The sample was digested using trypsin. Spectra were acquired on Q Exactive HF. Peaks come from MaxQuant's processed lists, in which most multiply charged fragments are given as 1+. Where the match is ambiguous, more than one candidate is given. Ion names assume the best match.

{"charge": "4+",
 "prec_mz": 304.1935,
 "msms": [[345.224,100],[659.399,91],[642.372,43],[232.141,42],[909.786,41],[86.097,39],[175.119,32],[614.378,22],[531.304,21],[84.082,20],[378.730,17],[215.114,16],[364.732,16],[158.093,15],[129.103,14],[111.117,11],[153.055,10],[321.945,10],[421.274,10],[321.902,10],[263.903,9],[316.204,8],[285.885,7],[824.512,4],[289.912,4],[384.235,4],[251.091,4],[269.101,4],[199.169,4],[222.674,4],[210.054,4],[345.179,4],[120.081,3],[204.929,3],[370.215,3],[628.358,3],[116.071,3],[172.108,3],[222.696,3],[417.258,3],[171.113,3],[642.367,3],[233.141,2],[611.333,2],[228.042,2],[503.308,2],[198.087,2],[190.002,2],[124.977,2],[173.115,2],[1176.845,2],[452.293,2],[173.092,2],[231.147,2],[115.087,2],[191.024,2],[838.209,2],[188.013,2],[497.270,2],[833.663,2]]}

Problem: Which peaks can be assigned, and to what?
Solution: {"84.082": "K-NH3 immonium", "86.097": "L/I immonium", "120.081": "F immonium", "158.093": "y1-NH3", "171.113": "internal LG", "173.115": "y3++", "175.119": "y1", "215.114": "y2-NH3", "232.141": "y2", "233.141": "y2 isotope", "345.224": "y3", "370.215": "b6-NH3++", "378.730": "b6++", "384.235": "internal IRN", "417.258": "internal FIR", "531.304": "internal FIRN", "642.372": "b5-NH3", "659.399": "b5"}

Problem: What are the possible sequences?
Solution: KFIRNPLLGR
Posterior probability: 0.99